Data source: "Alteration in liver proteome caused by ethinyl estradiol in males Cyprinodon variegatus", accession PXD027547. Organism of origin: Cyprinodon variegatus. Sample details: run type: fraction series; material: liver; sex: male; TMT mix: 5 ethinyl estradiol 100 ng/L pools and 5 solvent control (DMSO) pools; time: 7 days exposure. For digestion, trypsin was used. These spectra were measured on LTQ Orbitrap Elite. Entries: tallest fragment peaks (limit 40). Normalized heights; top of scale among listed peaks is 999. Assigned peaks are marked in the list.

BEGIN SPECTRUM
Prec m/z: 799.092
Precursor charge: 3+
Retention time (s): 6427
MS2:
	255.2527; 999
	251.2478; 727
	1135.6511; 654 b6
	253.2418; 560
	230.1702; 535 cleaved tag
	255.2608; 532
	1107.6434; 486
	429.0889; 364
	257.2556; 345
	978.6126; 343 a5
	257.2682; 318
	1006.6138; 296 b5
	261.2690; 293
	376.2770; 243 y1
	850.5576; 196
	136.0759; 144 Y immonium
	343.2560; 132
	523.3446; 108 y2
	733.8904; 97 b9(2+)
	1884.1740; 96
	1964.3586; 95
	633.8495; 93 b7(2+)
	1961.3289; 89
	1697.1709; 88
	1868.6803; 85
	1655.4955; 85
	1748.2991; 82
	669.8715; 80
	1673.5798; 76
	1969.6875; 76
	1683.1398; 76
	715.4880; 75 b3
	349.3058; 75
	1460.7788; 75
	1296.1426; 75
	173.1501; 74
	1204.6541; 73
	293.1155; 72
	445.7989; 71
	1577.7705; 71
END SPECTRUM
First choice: (tmt)-K(tmt)AGYQEMAEYENFK(tmt)
Confidence: 99%
Modifications: a TMT 6/10/11-plex tag on the N-terminus, a TMT 6/10/11-plex tag on K1 and a TMT 6/10/11-plex tag on K14; Chemical formula: C100[13C]12H170N21[15N]3O31S; Intensity explained: 29%; Taxon: Cyprinodon variegatus; Observed mass: 2394.254 Da